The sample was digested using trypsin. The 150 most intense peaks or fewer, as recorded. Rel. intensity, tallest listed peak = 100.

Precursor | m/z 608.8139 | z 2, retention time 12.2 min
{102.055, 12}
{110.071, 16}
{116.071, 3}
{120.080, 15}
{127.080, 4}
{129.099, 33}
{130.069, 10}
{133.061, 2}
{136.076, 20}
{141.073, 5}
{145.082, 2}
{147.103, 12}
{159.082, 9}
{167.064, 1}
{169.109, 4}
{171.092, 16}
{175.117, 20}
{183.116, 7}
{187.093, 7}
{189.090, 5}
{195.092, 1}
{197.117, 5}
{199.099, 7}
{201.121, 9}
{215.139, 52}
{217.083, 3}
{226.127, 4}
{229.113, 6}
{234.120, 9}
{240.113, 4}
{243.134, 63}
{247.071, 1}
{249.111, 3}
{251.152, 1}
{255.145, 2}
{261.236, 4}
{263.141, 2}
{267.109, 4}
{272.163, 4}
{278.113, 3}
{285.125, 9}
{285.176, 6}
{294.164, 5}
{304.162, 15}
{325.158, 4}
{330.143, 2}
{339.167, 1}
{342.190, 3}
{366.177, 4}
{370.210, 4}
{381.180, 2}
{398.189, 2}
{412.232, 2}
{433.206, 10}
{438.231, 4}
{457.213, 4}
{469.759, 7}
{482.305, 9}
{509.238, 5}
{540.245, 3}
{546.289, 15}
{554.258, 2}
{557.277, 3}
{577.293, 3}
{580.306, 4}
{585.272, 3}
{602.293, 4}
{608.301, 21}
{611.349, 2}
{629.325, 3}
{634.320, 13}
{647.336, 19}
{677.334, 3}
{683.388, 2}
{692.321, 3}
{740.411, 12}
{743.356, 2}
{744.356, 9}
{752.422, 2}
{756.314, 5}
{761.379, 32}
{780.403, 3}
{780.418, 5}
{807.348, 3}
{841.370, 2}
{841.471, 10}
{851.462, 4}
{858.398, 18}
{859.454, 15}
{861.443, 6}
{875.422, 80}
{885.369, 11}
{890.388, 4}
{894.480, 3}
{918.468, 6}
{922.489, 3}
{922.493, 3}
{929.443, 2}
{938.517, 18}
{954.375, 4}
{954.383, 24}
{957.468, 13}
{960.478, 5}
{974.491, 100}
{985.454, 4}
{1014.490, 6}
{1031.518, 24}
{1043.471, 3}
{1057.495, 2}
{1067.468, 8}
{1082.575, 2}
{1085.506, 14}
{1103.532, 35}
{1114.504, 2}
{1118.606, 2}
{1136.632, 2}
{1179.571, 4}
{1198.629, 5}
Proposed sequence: IEVNNTLEER - very high
Mods: none; Calculated mass: 1215.6095 Da; Precursor mass error: +3.1 ppm; Matched intensity: 45%; Cleavages seen: 9 of 9; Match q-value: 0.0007; Precursor neutral mass: 1215.613 Da; Residues whose order the peaks leave open: none
Peaks accounted for: [(102.06, "E immonium"), (175.12, "y1"), (215.14, "a2"), (243.13, "b2"), (304.16, "y2"), (330.14, "int NNT"), (433.21, "y3"), (438.23, "b4-H2O"), (546.29, "y4"), (629.33, "y5-H2O"), (647.34, "y5"), (744.36, "y6-NH3"), (761.38, "y6"), (858.40, "y7-NH3"), (875.42, "y7"), (957.47, "y8-NH3"), (974.49, "y8"), (1103.53, "y9")]